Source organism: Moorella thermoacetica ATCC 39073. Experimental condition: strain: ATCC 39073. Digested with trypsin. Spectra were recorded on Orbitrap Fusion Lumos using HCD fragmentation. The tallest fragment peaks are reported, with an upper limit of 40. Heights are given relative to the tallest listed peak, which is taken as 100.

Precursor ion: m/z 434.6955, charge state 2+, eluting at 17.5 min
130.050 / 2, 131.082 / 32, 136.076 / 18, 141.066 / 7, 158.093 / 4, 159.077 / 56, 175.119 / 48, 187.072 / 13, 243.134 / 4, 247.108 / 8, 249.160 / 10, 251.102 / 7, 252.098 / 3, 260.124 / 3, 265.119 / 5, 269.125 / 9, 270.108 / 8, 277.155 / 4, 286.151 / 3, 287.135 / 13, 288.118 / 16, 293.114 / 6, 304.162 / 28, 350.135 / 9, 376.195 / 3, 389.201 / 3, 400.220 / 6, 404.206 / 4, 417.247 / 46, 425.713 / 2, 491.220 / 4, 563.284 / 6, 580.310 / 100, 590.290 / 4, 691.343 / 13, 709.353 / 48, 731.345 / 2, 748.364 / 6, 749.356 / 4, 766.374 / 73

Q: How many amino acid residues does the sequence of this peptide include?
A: Number of residues: 8.

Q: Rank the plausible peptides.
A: DYVDGSGR - almost certain

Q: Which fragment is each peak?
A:
- imm Y, 136.076
- y1-NH3, 158.093
- y1, 175.119
- a2, 251.102
- y6-NH3^2+, 287.135
- y4, 376.195
- y5, 491.220
- y6, 590.290
Apparently also in the isolation window: TGEYIER [z=2] - b2 159.077, b3 288.118, y2 304.162, y3 417.247, y4 580.310, y5 709.353, y6 766.374